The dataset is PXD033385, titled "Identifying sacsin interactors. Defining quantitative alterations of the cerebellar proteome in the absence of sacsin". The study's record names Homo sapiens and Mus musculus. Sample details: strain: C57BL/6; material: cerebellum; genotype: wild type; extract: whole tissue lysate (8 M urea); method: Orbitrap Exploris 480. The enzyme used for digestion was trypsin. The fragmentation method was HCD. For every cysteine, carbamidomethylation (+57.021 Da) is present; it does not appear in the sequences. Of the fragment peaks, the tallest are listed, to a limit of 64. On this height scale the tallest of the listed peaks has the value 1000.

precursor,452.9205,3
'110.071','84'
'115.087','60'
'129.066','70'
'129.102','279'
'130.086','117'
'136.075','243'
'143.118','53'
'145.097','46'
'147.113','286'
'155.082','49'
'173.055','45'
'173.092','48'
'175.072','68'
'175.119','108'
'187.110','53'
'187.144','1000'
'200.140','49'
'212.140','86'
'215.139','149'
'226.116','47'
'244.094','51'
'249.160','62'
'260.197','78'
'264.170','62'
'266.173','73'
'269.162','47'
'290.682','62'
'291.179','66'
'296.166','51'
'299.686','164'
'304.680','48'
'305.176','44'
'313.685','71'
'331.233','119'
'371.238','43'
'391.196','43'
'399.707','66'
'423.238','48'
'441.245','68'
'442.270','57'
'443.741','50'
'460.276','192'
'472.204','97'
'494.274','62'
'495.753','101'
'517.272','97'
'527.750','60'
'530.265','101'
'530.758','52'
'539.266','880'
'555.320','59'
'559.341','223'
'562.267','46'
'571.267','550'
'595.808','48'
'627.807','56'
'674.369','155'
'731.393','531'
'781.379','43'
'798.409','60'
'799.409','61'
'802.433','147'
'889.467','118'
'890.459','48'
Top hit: KKGGPSAGDVEAIK
How sure: 99%
Modifications: none
Chemical formula: C58H101N17O20
Precursor error: -0.9 ppm
Matched intensity: 36%
Bonds covered: 11 of 13
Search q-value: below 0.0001
Species: Mus musculus
Observed mass: 1355.740 Da
Residues the ladder does not order: none
Peak annotations: y1 (147.113); y2 (260.197); y3 (331.233); y4 (460.276); y5 (559.341); y6 (674.369); y7 (731.393); y8 (802.433); y9 (889.467); b2(2+) (129.102); b4 (371.238); b6 (555.320); b7(2+) (313.685); b9 (798.409); b9(2+) (399.707); y1-NH3 (130.086); y4-H2O (442.270); b6-H2O(2+) (269.162); b7-H2O(2+) (304.680); b7-NH3(2+) (305.176); b9-NH3 (781.379); b9-NH3(2+) (391.196); int. AGD (244.094); b9 iso1 (799.409)